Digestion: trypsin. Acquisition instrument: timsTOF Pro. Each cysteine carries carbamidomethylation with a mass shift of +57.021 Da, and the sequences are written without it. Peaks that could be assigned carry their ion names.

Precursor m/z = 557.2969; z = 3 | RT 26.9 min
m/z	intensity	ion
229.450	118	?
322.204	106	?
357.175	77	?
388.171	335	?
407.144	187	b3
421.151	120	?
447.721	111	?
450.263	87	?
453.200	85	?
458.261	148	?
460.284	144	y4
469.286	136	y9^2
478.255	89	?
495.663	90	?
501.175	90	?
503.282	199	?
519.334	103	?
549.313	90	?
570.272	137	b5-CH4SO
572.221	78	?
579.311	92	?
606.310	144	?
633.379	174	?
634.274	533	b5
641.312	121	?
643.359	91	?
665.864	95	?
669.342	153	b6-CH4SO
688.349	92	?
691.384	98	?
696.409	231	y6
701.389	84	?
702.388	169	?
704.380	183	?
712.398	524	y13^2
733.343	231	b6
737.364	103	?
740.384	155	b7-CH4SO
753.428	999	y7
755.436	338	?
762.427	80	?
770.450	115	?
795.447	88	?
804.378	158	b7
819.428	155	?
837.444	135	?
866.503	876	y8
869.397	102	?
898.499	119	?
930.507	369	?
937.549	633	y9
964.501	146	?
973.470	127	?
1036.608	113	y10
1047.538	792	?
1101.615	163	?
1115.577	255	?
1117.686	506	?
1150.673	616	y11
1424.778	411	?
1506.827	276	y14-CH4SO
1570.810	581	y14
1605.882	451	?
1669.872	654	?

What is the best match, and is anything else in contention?
VM(ox)CLNVAIGHVALEK
Assignment confidence: almost certain

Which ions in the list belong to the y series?
y4, y6, y7, y8, y9, y10, y11, y13 and y14.

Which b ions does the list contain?
b3, b5, b6 and b7.

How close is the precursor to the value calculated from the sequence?
theoretical_mz=557.2970; error=-0.2 ppm.